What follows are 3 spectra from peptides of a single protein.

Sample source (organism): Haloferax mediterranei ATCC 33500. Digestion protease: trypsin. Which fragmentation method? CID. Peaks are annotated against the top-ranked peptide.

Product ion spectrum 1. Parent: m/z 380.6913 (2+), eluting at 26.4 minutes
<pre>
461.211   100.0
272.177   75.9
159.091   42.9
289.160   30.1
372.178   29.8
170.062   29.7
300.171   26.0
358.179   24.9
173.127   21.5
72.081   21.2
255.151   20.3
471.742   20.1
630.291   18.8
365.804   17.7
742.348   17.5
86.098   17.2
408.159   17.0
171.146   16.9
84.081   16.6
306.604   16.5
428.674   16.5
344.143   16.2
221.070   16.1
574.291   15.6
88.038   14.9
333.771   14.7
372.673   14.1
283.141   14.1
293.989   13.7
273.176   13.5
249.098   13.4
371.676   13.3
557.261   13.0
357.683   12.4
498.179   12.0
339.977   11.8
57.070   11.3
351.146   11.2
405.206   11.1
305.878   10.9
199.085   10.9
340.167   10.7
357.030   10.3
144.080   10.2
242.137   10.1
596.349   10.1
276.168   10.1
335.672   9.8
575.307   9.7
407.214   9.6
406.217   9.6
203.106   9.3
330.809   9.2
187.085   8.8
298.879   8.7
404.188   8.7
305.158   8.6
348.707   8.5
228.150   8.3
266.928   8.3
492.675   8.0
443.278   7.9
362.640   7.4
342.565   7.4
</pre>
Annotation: {"y3 +GGR": 289.160, "y4 +D": 404.188, "y5 +G": 461.211, "y6 +L": 574.291, "b2 +WL": 300.171, "y6-17": 557.261, "a2": 272.177, "precursor-17^2": 372.178, "imm L/I": 86.098, "imm D": 88.038, "imm W": 159.091}
Leading candidate: WLGDGGR
ID confidence: 0.98
Next best: none close

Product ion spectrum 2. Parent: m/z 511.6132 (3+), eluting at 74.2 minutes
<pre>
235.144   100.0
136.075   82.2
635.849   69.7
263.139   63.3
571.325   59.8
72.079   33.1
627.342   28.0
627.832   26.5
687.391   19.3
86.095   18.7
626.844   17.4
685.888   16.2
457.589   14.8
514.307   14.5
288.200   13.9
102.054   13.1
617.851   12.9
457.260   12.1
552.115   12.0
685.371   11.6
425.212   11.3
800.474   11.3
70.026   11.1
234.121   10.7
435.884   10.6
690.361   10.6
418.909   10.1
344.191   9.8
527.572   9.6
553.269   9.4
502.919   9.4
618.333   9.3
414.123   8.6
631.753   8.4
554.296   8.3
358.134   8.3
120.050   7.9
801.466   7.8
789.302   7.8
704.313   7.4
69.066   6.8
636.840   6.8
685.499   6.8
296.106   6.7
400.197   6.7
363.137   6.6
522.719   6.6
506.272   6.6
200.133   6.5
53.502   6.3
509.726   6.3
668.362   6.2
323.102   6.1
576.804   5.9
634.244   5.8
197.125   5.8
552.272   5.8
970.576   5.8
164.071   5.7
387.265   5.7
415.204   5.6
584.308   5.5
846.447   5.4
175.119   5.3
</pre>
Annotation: {"y1 +R": 175.119, "y2 +L": 288.200, "y3 +V": 387.265, "y5 +HY": 687.391, "y6 +L": 800.474, "y8 +GI": 970.576, "y9^2 +G": 514.307, "y10^2 +N": 571.325, "y11^2 +E": 635.849, "y12^2 +V": 685.371, "b2 +YV": 263.139, "b8": 846.447, "y11-18^2": 626.844, "y11-17^2": 627.342, "a2": 235.144, "internal-ENGG": 358.134, "internal-HYV": 400.197, "imm V": 72.079, "imm L/I": 86.095, "imm E": 102.054, "imm Y": 136.075}
Leading candidate: YVENGGILHYVLR
ID confidence: 0.99
Next best: none close

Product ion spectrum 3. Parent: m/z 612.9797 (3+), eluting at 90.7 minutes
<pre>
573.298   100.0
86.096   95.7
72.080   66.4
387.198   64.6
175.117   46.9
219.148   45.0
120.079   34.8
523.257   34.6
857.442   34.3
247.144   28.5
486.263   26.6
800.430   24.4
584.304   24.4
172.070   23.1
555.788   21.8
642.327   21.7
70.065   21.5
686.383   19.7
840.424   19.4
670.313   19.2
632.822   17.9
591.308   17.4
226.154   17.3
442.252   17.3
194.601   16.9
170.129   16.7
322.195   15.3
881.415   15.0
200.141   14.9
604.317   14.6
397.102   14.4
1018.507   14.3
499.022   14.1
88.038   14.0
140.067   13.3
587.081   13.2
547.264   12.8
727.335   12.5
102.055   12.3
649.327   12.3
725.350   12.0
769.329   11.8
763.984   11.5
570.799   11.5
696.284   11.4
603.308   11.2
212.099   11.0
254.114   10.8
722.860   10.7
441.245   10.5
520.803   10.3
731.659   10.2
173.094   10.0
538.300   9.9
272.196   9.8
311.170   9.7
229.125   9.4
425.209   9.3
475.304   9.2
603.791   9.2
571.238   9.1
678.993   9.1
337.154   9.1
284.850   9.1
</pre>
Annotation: {"y1 +R": 175.117, "y3 +PD": 387.198, "y4 +V": 486.263, "y5 +S": 573.298, "y6 +L": 686.383, "y7 +N": 800.430, "y8 +G": 857.442, "y11^2 +PGV": 555.788, "y12^2 +G": 584.304, "b2 +FV": 247.144, "b4 +EF": 523.257, "b5 +F": 670.313, "b6 +G": 727.335, "b8 +PG": 881.415, "y8-17": 840.424, "y13-17^2": 649.327, "y14-17^2": 722.860, "a2": 219.148, "a5": 642.327, "internal-GN": 172.070, "internal-GPGV": 311.170, "internal-PGVGN": 425.209, "imm P": 70.065, "imm V": 72.080, "imm L/I": 86.096, "imm D": 88.038, "imm E": 102.055, "imm F": 120.079}
Leading candidate: FVEFFGPGVGNLSVPDR
ID confidence: 0.99
Next best: none close

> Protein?
Aconitate hydratase (acnA, I3R1X8).

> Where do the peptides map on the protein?
FVEFFGPGVGNLSVPDR (284-300), WLGDGGR (414-420), YVENGGILHYVLR (908-920).

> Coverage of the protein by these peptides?
Covered residues: 37/926 (4%).